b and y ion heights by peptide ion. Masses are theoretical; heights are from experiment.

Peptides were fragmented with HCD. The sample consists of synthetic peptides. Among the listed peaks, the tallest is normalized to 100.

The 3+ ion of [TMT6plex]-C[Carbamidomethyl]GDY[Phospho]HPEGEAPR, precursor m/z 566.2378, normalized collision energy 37
<peaks>
175.119	15 y1,
272.172	9 y2,
343.209	20 y3,
378.188	41 y7++,
390.201	7 b1,
446.717	3 y8++,
447.222	4 b2,
471.673	19 b5++,
472.251	5 y4,
529.273	57 y5,
562.249	72 b3,
568.232	13 y9++,
584.720	7 b7++,
613.231	3 b8++,
654.256	3 y11++,
658.315	29 y6,
677.752	9 b9++,
713.271	4 b10++,
755.368	100 y7,
805.279	38 b4,
892.427	3 y8,
942.338	18 b5
</peaks>

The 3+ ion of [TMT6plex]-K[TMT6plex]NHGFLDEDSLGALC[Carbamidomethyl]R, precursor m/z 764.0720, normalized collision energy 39
<peaks>
175.119	59 y1,
335.150	10 y2,
351.239	24 b2++,
419.769	51 b3++,
448.279	86 b4++,
521.814	53 b5++,
576.292	26 y5,
578.356	27 b6++,
635.869	87 b7++,
689.376	19 y6,
700.390	17 b8++,
701.471	11 b2,
757.904	55 b9++,
776.408	100 y7,
801.420	30 b10++,
886.473	25 b12++,
891.435	19 y8,
921.991	15 b13++,
1020.478	39 y9,
1058.548	18 b15++,
1135.505	20 y10,
1248.589	18 y11,
1452.679	12 y13
</peaks>

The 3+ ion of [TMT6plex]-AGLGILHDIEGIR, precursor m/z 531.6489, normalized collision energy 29
<peaks>
175.119	10 y1,
288.203	1 y2,
345.224	14 y3,
420.222	100 y7++,
446.284	27 b7++,
471.313	4 b3,
474.267	17 y4,
476.764	27 y8++,
503.798	58 b8++,
528.334	56 b4,
533.306	3 y9++,
560.340	12 b9++,
561.817	1 y10++,
587.351	36 y5,
624.861	13 b10++,
641.418	88 b5,
646.870	1 y12++,
653.372	16 b11++,
702.378	86 y6,
709.914	3 b12++,
754.502	78 b6,
839.437	55 y7,
952.521	9 y8
</peaks>

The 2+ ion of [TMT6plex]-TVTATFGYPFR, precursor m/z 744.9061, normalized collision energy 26
<peaks>
175.119	60 y1,
322.187	3 y2,
331.218	67 b1,
419.240	34 y3,
430.286	64 b2,
531.334	30 b3,
582.303	5 y4,
602.371	23 b4,
639.325	18 y5,
703.419	31 b5,
786.393	21 y6,
850.487	17 b6,
887.441	28 y7,
907.509	50 b7,
958.478	32 y8,
1059.526	63 y9,
1070.572	100 b8,
1158.594	62 y10,
1314.693	23 b10
</peaks>

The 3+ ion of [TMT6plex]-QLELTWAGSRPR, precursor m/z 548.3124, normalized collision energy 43
<peaks>
175.119	32 y1,
258.156	2 y4++,
272.172	28 y2,
286.667	3 y5++,
322.185	8 y6++,
358.229	64 b1,
415.225	14 y7++,
428.273	2 y3,
465.749	7 y8++,
471.313	49 b2,
522.291	5 y9++,
586.812	2 y10++,
600.355	100 b3,
643.363	21 y6,
713.440	30 b4,
734.909	2 b11++,
814.487	15 b5,
829.443	8 y7,
930.490	4 y8,
1043.574	2 y9,
1172.617	1 y10
</peaks>

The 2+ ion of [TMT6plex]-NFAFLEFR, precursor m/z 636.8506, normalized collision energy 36
<peaks>
175.119	44 y1,
322.187	100 y2,
344.213	27 b1,
451.230	3 y3,
491.282	21 b2,
562.319	44 b3,
564.314	5 y4,
709.387	62 b4,
711.382	10 y5,
782.420	11 y6,
822.471	31 b5,
929.488	12 y7,
951.514	37 b6
</peaks>

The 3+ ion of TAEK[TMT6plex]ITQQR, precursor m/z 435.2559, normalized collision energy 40
<peaks>
173.092	88 b2,
175.119	72 y1,
302.135	5 b3,
303.178	16 y2,
330.200	4 b4++,
431.236	33 y3,
501.816	29 y6++,
532.284	100 y4,
566.338	36 y7++,
601.856	13 y8++,
645.368	43 y5,
659.393	13 b4,
772.477	2 b5
</peaks>

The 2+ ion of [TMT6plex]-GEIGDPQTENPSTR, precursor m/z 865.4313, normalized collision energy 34
<peaks>
175.119	7 y1,
287.192	3 b1,
416.234	17 b2,
460.251	8 y4,
529.318	8 b3,
574.294	13 y5,
586.340	5 b4,
701.367	100 b5,
703.337	2 y6,
804.385	2 y7,
926.478	3 b7,
1027.526	1 b8,
1029.496	99 y9,
1144.523	1 y10,
1156.568	5 b9,
1201.544	5 y11,
1270.611	6 b10,
1314.628	3 y12
</peaks>